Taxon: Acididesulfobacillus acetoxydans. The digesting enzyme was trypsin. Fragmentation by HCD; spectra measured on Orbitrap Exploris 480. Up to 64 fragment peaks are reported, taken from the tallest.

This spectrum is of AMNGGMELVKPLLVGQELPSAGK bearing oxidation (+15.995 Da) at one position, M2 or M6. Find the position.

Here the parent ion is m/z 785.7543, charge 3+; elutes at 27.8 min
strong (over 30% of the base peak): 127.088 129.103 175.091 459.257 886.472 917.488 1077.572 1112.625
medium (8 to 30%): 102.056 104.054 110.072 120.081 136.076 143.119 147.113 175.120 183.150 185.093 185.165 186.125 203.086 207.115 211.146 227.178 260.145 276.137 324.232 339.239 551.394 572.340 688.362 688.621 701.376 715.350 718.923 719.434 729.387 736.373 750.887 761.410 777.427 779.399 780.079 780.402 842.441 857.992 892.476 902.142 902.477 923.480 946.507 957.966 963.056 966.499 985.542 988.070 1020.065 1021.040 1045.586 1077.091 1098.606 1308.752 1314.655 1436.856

The site that agrees with y18^2 at 963.056, y20^2 at 1020.065 and y21^2 at 1077.091 is M6 and not M2. It sits on M6: AMNGGM[Oxidation]ELVKPLLVGQELPSAGK.

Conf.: 99%
Identified fragments:
Imm-E	102.056
Imm-M	104.054
y1-18	129.103
y1	147.113
a2	175.091
y2-18	186.125
b2	203.086
int. PLL	324.232
int. KPL	339.239
y5	459.257
y6	572.340
y7	701.376
y14^2	718.923
precursor-17^3	780.079
y9	886.472
y18^2	963.056
y10	985.542
y20-64^2	988.070
y20^2	1020.065
y21^2	1077.091
y11	1098.606
y13	1308.752
y14	1436.856